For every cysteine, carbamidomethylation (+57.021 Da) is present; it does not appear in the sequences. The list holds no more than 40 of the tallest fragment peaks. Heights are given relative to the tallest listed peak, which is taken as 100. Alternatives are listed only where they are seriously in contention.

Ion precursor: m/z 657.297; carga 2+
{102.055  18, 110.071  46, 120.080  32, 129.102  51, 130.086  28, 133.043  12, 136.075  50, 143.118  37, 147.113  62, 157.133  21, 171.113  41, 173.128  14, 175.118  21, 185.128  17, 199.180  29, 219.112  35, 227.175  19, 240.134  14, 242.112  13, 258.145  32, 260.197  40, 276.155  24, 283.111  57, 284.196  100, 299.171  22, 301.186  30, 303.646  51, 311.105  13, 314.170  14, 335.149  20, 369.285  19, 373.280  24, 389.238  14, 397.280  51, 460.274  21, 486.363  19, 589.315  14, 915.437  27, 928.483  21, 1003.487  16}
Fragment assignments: 147.11 is y1, 276.16 is y2, 389.24 is y3, 460.27 is y4, 589.32 is y5, 1003.49 is y9, 311.11 is b2, 129.10 is y1-H2O, 130.09 is y1-NH3, 258.15 is y2-H2O, 283.11 is a2, 314.17 is int AIE, 102.06 is imm E, 136.08 is imm Y
Proposed peptides: {"M[Oxidation]YDDAIEAIEK": 0.99}
Chemical formula: C56H88N12O22S; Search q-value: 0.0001; Species: Homo sapiens; Observed mass: 1312.579 Da

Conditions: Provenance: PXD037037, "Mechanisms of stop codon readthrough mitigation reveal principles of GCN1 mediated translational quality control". Species in the dataset: Caenorhabditis elegans and Homo sapiens. Proteolysis was carried out with trypsin. Instrument: Q Exactive HF (fragmentation by HCD).